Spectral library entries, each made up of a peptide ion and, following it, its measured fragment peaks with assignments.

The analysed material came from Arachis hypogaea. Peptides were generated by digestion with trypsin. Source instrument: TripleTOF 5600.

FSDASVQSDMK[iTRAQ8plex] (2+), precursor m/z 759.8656
110.072: 29.25
136.076: 29.25
138.055: 34.28
145.099: 22.06
145.112: 25.07
147.107: 25.07
159.106: 31.49
162.096: 25.07
163.100: 27.42
186.089: 33.15
201.090: 25.07
201.183: 97.36
204.088: 25.07
219.183: 25.07
219.198: 50.59
221.196: 31.23
223.201: 25.15
297.116: 26.20
305.205: 25.07
305.218: 39.16
323.225: 41.80
332.121: 34.57 <b3-H2O>
350.138: 63.82 <b3>
420.242: 85.25
451.306: 55.18
451.327: 59.38
452.319: 39.87
465.179: 23.24
498.246: 26.34
519.315: 29.69
522.363: 37.70
579.282: 29.25
582.356: 59.52 <y2>
589.261: 22.14 <b6-H2O>
609.386: 98.19
648.333: 63.53
648.364: 42.21
649.355: 42.21
697.380: 50.15 <y3>
747.425: 54.74
748.403: 38.75
772.432: 29.25
772.464: 29.25
773.456: 34.67
784.393: 63.13
784.441: 40.41
818.447: 40.31
818.463: 25.07
819.457: 79.49
876.436: 26.27
895.425: 39.16
895.468: 30.42
912.445: 29.25
912.490: 84.42 <y5>
913.467: 33.45
947.482: 74.95
947.548: 25.07
1011.541: 38.75 <y6>
1015.529: 100.00
1076.565: 25.07
1098.559: 42.21 <y7>
1098.619: 25.07
1132.568: 44.04
1501.711: 23.71
Certainty: almost certain

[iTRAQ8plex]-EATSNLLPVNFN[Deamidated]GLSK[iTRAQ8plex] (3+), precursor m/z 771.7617
110.075: 23.05
136.076: 40.84
140.031: 11.90
141.095: 14.76
143.105: 16.85
145.097: 14.10
145.110: 23.95
147.113: 15.77
159.090: 15.87
159.107: 12.87
160.089: 14.38
169.139: 12.87
197.130: 20.83
201.184: 54.39
203.185: 27.66
219.196: 39.58
221.197: 18.74
255.091: 74.32
259.095: 30.69
279.099: 15.72
305.217: 12.87
311.174: 24.63 <internal-PVN>
323.217: 20.83
342.137: 14.12
434.260: 13.83 <b1>
442.161: 22.89
451.317: 100.00 <y1>
538.341: 16.75
538.359: 18.88 <y2>
564.391: 12.83
564.411: 15.76
606.341: 13.05 <b3>
630.290: 13.73 <internal-PVNFN[Deamidated]G>
633.389: 17.98
693.366: 12.09 <b4>
708.465: 34.72 <y4>
779.440: 12.48
789.405: 13.73 <b5-H2O>
807.407: 60.60 <b5>
823.452: 19.80
823.484: 11.90 <y5>
824.490: 12.77
832.466: 15.70
890.470: 14.56
920.500: 74.21 <b6>
921.480: 21.64
922.498: 24.48
970.566: 16.58 <y6>
997.571: 15.65
1003.535: 12.19
1015.565: 15.65 <b7-H2O>
1032.597: 12.38
1033.564: 40.58
1033.594: 45.75 <b7>
1033.635: 19.80
1084.590: 15.28 <y7>
1262.675: 13.57
1280.711: 19.67 <y9>
1280.739: 19.62
1540.888: 33.35
1682.938: 12.78
2005.052: 12.88
2152.204: 17.93
2311.238: 45.87
Certainty: almost certain

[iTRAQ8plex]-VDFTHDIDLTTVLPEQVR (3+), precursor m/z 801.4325
110.073: 59.38 <Imm-H>
136.077: 31.03
143.101: 13.37
145.101: 14.03
147.110: 16.93
158.095: 14.06 <y1-NH3>
159.094: 17.59
175.119: 19.89 <y1>
201.126: 15.48
201.179: 25.37
219.198: 24.67
227.103: 15.62 <internal-PE>
229.122: 12.79
253.093: 31.84 <internal-HD>
255.085: 16.17
259.095: 12.66
305.207: 21.11
306.204: 13.31
355.156: 20.57
385.225: 14.18 <y3-NH3>
402.246: 14.78 <y3>
404.277: 37.21 <b1>
418.289: 21.14
451.314: 17.61
519.304: 100.00 <b2>
519.334: 14.34
603.360: 12.68
603.385: 16.82
604.362: 21.04
611.326: 17.57 <y5-NH3>
628.341: 81.74 <y5>
645.421: 12.62
666.378: 22.50 <b3>
702.457: 22.42
703.440: 14.78
705.459: 14.75
723.400: 21.98
741.426: 53.71 <y6>
749.410: 14.10 <b4-H2O>
750.413: 18.21
767.418: 52.44 <b4>
767.453: 15.44
840.471: 18.97
840.498: 24.60 <y7>
889.496: 15.44
889.532: 22.60
890.528: 26.25
904.488: 16.32 <b5>
923.526: 12.84 <y8-H2O>
941.541: 34.50 <y8>
941.572: 15.48
1019.511: 81.88 <b6>
1042.585: 54.59 <y9>
1042.624: 21.84
1052.580: 16.72
1054.582: 13.51
1155.696: 18.24
1247.570: 53.47
1247.616: 88.84 <b8>
1248.596: 25.95
1270.678: 19.69 <y11>
1270.739: 12.67
1384.810: 14.62
1443.735: 24.54 <b10-H2O>
Certainty: almost certain

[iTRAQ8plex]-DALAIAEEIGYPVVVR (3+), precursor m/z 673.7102
110.073: 12.20
136.075: 20.45 <Imm-Y>
141.096: 9.31
145.105: 9.66
159.091: 28.69
175.119: 33.33 <y1>
185.128: 9.28 <internal-AL>
197.129: 10.72 <internal-PV>
201.086: 10.38 <internal-AE>
201.181: 9.41
219.199: 13.67
255.088: 23.29
259.094: 26.15 <internal-EE>
304.163: 12.89
305.212: 20.74 <tag ion>
404.270: 10.01
404.288: 11.07
418.274: 12.01
418.296: 60.74
420.238: 26.98 <b1>
451.317: 17.98
491.270: 34.25 <b2>
517.358: 19.32
533.278: 10.40
534.277: 12.21
543.348: 14.28
543.376: 10.36
552.348: 8.89 <y5-NH3>
569.370: 47.92 <y5>
604.326: 9.73
604.354: 46.66 <b3>
604.386: 12.26
614.402: 30.44
630.441: 9.64
648.307: 10.75
675.393: 100.00 <b4>
675.428: 17.18
719.416: 23.65
727.486: 9.75
732.433: 16.85 <y6>
737.409: 13.60
755.423: 16.19
777.346: 9.37
788.463: 26.10
788.478: 12.83 <b5>
788.498: 35.55
789.451: 96.44 <y7>
789.478: 43.97
814.520: 10.75
834.533: 8.75
848.386: 10.01
859.501: 15.70
859.516: 9.39 <b6>
859.526: 8.98
868.500: 13.60
902.545: 18.37 <y8>
902.567: 12.27
911.574: 32.98
964.431: 10.75
988.569: 13.96 <b7>
1031.598: 17.18 <y9>
1117.616: 9.70 <b8>
1160.632: 9.30 <y10>
1345.679: 9.64
Certainty: almost certain

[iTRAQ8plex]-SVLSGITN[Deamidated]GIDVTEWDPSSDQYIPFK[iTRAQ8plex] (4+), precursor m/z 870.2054
136.078: 24.38 <Imm-Y>
143.100: 14.77
145.106: 16.04
147.110: 9.44
159.092: 17.07 <Imm-W>
185.091: 8.73
201.183: 26.15
203.183: 7.31
213.089: 10.79
219.194: 24.77
221.193: 7.65
244.096: 9.38
286.140: 8.74 <internal-N[Deamidated]GI>
305.204: 8.04
331.154: 6.58
374.227: 17.49
387.147: 33.37
387.162: 16.14
392.237: 23.38
392.251: 16.70 <b1>
401.173: 10.89
404.177: 18.47
418.292: 7.74
451.303: 35.69
451.322: 43.65 <y1>
463.317: 10.28 <a2>
491.299: 27.64
491.317: 31.98 <b2>
502.217: 11.83
515.217: 13.22
583.260: 7.43
598.365: 10.10
598.390: 17.76 <y2>
604.380: 22.62
604.409: 21.95 <b3>
660.262: 7.37
673.429: 10.77 <b4-H2O>
678.272: 12.54 <internal-PSSDQY>
678.299: 7.64
684.332: 6.47
691.422: 13.26 <b4>
691.449: 6.96
695.424: 100.00
695.433: 8.00 <y3>
695.451: 63.57
730.430: 13.90 <b5-H2O>
730.462: 7.30
748.433: 28.93
748.458: 35.45 <b5>
808.510: 6.98 <y4>
808.538: 13.98
833.531: 10.52
861.495: 12.27
861.528: 37.84 <b6>
862.555: 7.66
962.560: 14.34
962.580: 9.76
962.584: 7.37 <b7>
1077.585: 9.38
1077.638: 9.74
1116.638: 7.28 <b9-H2O>
1134.616: 9.08 <b9>
1247.714: 7.85 <b10>
1362.751: 11.80 <b11>
Certainty: highly likely